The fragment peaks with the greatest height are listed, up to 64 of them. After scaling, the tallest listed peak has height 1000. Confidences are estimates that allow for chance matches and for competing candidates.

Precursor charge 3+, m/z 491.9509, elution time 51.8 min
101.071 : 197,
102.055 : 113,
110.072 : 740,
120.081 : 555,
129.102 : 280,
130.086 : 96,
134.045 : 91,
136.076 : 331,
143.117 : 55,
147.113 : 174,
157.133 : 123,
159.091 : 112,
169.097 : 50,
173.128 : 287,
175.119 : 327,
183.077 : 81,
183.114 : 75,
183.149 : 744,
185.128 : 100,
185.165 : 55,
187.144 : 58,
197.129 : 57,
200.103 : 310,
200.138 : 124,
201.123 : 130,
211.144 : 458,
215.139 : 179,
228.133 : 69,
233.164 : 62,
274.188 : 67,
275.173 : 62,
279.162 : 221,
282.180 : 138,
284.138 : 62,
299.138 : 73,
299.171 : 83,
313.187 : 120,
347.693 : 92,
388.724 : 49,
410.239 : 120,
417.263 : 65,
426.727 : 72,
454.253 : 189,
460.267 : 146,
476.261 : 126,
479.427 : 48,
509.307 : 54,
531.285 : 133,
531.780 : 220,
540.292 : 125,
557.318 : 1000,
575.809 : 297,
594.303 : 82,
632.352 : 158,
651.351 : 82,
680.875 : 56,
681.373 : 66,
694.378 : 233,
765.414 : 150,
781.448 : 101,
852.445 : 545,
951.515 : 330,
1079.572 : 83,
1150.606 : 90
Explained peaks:
mz,ion
101.071,imm. Q
110.072,imm. H
157.133,LA-CO internal
159.091,imm. W
175.119,y1
183.149,a2
185.128,LA internal
200.103,AQ internal
200.138,QV-CO internal
211.144,b2
228.133,QV internal
274.188,y2
279.162,y4 2+
282.180,PLA internal
284.138,PW internal
299.171,AQV internal
313.187,LAQ internal
347.693,y5 2+
410.239,PLAQ internal
426.727,y7 2+
454.253,y12 3+
460.267,y3
476.261,y8 2+
509.307,PLAQV internal
531.285,y9-H2O 2+
531.780,y9-NH3 2+
540.292,y9 2+
557.318,y4
575.809,y10 2+
632.352,y11 2+
680.875,y12 2+
681.373,y12 2+ isotope
694.378,y5
765.414,y6
852.445,y7
951.515,y8
1079.572,y9
1150.606,y10
Match: LPLAQVSAHPWVR 99%
Modified residues: none; Chemical formula: C69H108N20O16; Calculated mass: 1472.8252 Da; Matched intensity: 72%; Bonds covered: 12 of 12; Protein: Aurora kinase B (AURKB, Q96GD4); Organism: Homo sapiens

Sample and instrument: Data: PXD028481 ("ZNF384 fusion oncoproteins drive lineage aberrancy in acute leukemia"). The sample analysed here came from Homo sapiens. The proteins underwent trypsin digestion. Data were collected with HCD fragmentation on Q Exactive.